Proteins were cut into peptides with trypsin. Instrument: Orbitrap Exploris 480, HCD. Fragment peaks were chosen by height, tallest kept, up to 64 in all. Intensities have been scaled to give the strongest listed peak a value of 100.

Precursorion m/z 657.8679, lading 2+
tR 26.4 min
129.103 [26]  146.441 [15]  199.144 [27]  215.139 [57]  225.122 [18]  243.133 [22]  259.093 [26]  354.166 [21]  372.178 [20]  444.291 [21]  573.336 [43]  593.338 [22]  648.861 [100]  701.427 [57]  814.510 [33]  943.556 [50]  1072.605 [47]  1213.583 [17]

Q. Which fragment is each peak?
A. y4 at 444.291 | y5 at 573.336 | y6 at 701.427 | y7 at 814.510 | y8 at 943.556 | y9 at 1072.605 | y10++ at 593.338 | b2 at 243.133 | b3 at 372.178 | b2-H2O at 225.122 | b3-H2O at 354.166 | a2 at 215.139 | p-H2O++ at 648.861 | int. EE at 259.093

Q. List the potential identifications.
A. ELEELKELGVR
Assignment confidence: 99%

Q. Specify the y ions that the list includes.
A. y4, y5, y6, y7, y8, y9 and y10.

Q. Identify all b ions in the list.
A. b2 and b3.

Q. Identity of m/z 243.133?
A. The identity of the m/z 243.133 peak is b2: the first 2 residues (EL), charge 1+.